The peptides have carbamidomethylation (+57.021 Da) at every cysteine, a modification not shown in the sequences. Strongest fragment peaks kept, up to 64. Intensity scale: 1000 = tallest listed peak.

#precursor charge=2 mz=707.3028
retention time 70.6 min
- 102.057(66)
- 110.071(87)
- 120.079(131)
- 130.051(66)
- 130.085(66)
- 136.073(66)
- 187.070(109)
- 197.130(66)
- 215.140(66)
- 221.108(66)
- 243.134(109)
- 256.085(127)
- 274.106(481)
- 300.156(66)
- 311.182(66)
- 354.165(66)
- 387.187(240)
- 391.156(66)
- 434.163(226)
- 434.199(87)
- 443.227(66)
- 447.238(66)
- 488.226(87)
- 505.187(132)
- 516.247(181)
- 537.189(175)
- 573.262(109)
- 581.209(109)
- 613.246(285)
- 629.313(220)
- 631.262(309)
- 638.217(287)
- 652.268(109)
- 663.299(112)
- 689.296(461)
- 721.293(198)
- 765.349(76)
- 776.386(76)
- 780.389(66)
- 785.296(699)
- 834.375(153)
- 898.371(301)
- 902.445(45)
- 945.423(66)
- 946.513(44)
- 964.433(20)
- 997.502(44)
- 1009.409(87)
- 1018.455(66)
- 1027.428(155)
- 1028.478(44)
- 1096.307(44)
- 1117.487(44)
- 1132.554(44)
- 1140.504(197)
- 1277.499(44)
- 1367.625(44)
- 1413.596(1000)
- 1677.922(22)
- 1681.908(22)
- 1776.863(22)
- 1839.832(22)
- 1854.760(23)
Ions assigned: 434.163: y(3) +HYD, 581.209: y(4) +M(+15.99), 638.217: y(5) +G, 785.296: y(6) +F, 898.371: y(7) +I, 1027.428: y(8) +E, 1140.504: y(9) +L, 274.106: b(3) +SGE, 387.187: b(4) +L, 629.313: b(6) +EI, 776.386: b(7) +F, 1117.487: b(10) +GM(+15.99)H, 721.293: y(6)-CH4SO, 834.375: y(7)-CH4SO, 1009.409: y(8)-H2O, 1413.596: prec, 300.156: internal GEL, 505.187: internal GM(+15.99)HY, 102.057: E immonium, 110.071: H immonium, 120.079: F immonium, 136.073: Y immonium
Possible sequences:
  SGELEIFGM(+15.99)HYD (confidence 0.99)
Error: -0.6 ppm; Matched intensity: 58%; Bond coverage: 8 of 11

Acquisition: Experimental condition: organism: Physcomitrella patens. Digestion enzyme: trypsin. Instrument | TripleTOF 5600.